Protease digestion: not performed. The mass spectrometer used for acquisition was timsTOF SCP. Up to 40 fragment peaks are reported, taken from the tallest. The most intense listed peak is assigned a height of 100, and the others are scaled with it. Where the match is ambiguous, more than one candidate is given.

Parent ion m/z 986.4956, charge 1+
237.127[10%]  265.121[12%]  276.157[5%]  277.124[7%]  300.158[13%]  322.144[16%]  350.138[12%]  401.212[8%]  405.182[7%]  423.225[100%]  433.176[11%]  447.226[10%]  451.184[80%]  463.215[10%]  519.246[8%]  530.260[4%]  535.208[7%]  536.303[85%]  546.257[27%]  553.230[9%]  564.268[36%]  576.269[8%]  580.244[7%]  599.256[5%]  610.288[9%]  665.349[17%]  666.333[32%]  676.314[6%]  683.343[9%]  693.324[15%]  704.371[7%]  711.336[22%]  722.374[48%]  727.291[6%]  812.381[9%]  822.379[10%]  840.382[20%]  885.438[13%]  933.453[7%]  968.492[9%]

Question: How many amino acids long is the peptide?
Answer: A total of 8 residues.

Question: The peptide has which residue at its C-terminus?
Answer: Lysine [K].

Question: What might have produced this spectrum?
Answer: TYGEIFEK
Confidence in the match: 0.99

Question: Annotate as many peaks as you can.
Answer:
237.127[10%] [a2]  265.121[12%] [b2]  276.157[5%] [y2]  277.124[7%] [int FE]  300.158[13%] [int GEI]  322.144[16%] [b3]  350.138[12%] [int YGE]  401.212[8%] [?]  405.182[7%] [?]  423.225[100%] [y3]  433.176[11%] [b4-H2O]  447.226[10%] [int GEIF]  451.184[80%] [b4]  463.215[10%] [int YGEI]  519.246[8%] [int EIFE]  530.260[4%] [?]  535.208[7%] [?]  536.303[85%] [y4]  546.257[27%] [b5-H2O]  553.230[9%] [?]  564.268[36%] [b5]  576.269[8%] [?]  580.244[7%] [?]  599.256[5%] [?]  610.288[9%] [?]  665.349[17%] [y5]  666.333[32%] [?]  676.314[6%] [?]  683.343[9%] [a6]  693.324[15%] [b6-H2O]  704.371[7%] [y6-H2O]  711.336[22%] [b6]  722.374[48%] [y6]  727.291[6%] [?]  812.381[9%] [a7]  822.379[10%] [b7-H2O]  840.382[20%] [b7]  885.438[13%] [y7]  933.453[7%] [?]  968.492[9%] [?]

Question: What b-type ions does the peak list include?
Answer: b2, b3, b4, b5, b6 and b7.

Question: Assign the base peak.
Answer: The peak at m/z 423.225 is the ion y3, which here means the last 3 residues (FEK), charge 1+.

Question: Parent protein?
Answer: NADH dehydrogenase [ubiquinone] 1 subunit C2 (NDUFC2, O95298), residues 107 to 114.